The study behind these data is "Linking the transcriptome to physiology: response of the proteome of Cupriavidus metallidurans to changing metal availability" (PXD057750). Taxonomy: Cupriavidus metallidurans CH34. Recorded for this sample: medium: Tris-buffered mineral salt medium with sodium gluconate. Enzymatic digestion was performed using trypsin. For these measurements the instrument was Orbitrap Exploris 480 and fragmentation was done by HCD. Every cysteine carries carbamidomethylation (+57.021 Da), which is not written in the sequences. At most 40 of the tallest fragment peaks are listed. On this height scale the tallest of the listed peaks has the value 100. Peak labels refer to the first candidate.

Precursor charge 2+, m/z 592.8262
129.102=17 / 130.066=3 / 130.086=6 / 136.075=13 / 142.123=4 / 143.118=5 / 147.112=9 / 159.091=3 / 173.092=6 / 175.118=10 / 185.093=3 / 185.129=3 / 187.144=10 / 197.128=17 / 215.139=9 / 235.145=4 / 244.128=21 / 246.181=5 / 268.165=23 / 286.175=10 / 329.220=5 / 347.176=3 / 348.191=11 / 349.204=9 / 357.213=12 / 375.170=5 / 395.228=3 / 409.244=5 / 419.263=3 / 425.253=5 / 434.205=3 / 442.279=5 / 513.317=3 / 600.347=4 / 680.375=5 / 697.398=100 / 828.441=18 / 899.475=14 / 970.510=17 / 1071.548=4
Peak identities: 175.118 = y(1) +R | 442.279 = y(4) +PVA | 513.317 = y(5) +A | 600.347 = y(6) +S | 697.398 = y(7) +P | 349.204 = y(7)²⁺ | 828.441 = y(8) +M | 899.475 = y(9) +A | 970.510 = y(10) +A | 1071.548 = y(11) +T | 215.139 = b(2) +IT | 286.175 = b(3) +A | 357.213 = b(4) +A | 425.253 = y(4)-NH3 | 680.375 = y(7)-NH3 | 197.128 = b(2)-H2O | 268.165 = b(3)-H2O | 187.144 = a(2) | 329.220 = a(4) | 173.092 = TA internal | 185.093 = PS internal | 244.128 = TAA internal | 375.170 = TAAM internal
Top hit: ITAAMPSAPVAR
ID confidence: high, 99%
Modifications: none
Molecular formula: C51H89N15O15S
Precursor error: -0.4 ppm
Intensity explained: 76%
Cleavages seen: 9 of 11
Source protein: DNA-binding transcriptional regulator of phosphonate uptake and biodegradation (phnF, Q1LQC3)
Organism: Cupriavidus metallidurans
Order not fixed by the main ion series: P9-A11